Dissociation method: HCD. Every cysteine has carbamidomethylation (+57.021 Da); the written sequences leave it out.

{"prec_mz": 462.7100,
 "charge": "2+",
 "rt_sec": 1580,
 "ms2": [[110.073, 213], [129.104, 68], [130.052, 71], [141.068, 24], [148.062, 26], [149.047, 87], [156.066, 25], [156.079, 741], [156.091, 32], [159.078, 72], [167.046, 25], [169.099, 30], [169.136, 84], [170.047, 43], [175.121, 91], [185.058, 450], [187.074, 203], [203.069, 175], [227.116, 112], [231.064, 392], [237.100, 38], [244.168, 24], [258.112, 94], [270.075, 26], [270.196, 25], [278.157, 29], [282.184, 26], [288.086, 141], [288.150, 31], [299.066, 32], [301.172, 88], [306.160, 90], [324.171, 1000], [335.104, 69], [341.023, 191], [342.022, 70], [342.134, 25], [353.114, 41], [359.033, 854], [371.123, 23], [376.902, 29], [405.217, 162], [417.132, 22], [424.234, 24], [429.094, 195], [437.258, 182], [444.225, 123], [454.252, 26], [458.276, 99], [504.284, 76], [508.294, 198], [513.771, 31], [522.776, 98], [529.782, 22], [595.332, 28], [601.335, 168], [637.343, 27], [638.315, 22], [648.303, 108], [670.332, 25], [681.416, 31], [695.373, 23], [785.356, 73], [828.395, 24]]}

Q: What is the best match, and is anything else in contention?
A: DDGEALPAH
Estimated confidence: 99%

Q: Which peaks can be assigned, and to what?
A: 110.07 immonium H, 156.08 y(1), 159.08 GE-CO internal, 169.10 PA internal, 187.07 GE internal, 203.07 a(2), 227.12 y(2), 231.06 b(2), 258.11 GEA internal, 270.08 b(3)-H2O, 282.18 ALP internal, 288.09 b(3), 306.16 y(3)-H2O, 324.17 y(3), 417.13 b(4), 437.26 y(4), 508.29 y(5), 637.34 y(6)

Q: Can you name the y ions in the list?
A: y1, y2, y3, y4, y5 and y6.

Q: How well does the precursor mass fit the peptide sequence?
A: Compared with the calculated m/z (462.7065), the error amounts to +7.5 ppm.